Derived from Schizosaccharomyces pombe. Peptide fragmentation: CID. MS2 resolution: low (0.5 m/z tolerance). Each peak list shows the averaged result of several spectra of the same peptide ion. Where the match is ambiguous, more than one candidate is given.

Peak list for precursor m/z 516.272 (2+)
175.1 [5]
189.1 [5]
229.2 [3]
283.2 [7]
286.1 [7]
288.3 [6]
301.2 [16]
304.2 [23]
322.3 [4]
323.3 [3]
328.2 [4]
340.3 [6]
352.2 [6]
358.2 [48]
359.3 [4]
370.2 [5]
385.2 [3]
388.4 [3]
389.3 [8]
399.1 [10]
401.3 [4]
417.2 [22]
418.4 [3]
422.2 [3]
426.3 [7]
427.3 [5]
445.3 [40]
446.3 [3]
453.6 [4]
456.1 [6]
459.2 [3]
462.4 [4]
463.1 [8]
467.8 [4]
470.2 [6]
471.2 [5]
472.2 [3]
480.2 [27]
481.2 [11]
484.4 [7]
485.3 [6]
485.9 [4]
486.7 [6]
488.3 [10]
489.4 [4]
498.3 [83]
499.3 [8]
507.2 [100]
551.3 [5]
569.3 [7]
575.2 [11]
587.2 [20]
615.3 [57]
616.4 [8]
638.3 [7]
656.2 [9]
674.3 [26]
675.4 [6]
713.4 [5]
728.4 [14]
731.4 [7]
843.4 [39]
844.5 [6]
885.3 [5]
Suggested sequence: STDLVASGPGK
Confidence: good
Formula: C43H74N12O17
Calculated mass: 1030.5295 Da
Protein's organism: Schizosaccharomyces pombe
Fragment ions:
301.2  y3
358.2  y4
445.3  y5
615.3  y7
728.4  y8
843.4  y9
189.1  b2
304.2  b3
417.2  b4
587.2  b6
674.3  b7
731.4  b8
283.2  y3-H2O
286.1  b3-H2O
399.1  b4-H2O
498.3  b5-H2O
569.3  b6-H2O
713.4  b8-H2O
488.3  a5
507.2  precursor-H2O++
359.3  y4 13C
418.4  b4 13C
446.3  y5 13C
499.3  b5-H2O 13C
616.4  y7 13C
675.4  b7 13C
844.5  y9 13C